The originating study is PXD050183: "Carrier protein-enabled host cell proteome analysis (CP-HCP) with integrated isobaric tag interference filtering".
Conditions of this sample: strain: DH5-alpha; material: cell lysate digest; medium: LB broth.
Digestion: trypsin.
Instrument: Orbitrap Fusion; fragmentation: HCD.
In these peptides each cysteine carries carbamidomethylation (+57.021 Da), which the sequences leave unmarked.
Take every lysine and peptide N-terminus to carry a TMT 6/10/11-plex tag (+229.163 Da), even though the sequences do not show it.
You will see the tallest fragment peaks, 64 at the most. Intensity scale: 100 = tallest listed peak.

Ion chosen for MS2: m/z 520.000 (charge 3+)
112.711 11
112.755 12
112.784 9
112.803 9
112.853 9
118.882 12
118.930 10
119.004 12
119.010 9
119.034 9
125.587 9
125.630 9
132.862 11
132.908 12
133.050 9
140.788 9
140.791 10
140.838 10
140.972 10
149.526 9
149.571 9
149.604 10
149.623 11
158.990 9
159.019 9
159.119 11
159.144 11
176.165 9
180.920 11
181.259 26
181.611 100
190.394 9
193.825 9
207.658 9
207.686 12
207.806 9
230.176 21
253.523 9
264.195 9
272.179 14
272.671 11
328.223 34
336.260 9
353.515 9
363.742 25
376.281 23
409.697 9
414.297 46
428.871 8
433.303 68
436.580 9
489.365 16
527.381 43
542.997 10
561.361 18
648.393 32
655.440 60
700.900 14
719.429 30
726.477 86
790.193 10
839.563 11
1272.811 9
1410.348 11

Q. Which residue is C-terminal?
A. The residue is lysine (K).

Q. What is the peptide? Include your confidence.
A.
  ALLQALASQGK: secure, 99%

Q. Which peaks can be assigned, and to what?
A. 272.671 y3-NH3++, 376.281 y1, 414.297 b2, 433.303 y2, 527.381 b3, 561.361 y3, 648.393 y4, 655.440 b4, 719.429 y5, 726.477 b5, 839.563 b6